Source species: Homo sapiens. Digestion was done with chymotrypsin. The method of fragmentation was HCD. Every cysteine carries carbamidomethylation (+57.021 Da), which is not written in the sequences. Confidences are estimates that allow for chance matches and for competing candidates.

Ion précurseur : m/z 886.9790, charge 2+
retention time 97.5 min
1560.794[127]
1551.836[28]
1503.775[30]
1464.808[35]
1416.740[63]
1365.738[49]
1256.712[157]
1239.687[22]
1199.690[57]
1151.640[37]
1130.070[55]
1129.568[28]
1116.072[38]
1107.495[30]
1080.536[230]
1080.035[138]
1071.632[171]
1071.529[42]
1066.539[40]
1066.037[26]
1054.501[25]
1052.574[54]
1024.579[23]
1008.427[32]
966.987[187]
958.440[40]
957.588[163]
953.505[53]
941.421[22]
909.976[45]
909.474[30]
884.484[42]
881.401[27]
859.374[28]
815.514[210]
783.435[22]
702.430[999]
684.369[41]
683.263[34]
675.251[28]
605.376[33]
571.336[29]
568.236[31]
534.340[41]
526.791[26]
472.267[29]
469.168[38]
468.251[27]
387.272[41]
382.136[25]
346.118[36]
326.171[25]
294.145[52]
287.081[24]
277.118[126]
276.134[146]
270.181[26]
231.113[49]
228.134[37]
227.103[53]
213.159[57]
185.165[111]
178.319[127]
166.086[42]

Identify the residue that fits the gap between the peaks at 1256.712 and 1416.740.
Gap: 160.028 | Match: cysteine (C) with carbamidomethylation | Residue mass: 160.031

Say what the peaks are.
| m/z | ion |
|---|---|
| 702.430 | y6 |
| 815.514 | y7 |
| 1071.632 | y10 |
| 957.588 | y9 |
| 1256.712 | y12 |
| 1560.794 | y15 |
| 185.165 | a2 |
| 1416.740 | y13 |
| 1199.690 | y11 |
| 213.159 | b2 |
| 1071.529 | b11 |
| 387.272 | y3 |
| 534.340 | y4 |
| 958.440 | b10 |
| 346.118 | int. CGQ |
| 605.376 | y5 |
| 1503.775 | y14 |
| 571.336 | int. PAFRV |
| 472.267 | int. PAFR |
| 270.181 | b3 |
| 1054.501 | b11-17 |
| 941.421 | b10-17 |
| 1239.687 | y12-17 |

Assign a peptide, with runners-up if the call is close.
LVGSCGQNAALPAFRVL
Match confidence: near certain
Competing matches: none in contention

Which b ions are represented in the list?
b2, b3, b10 and b11.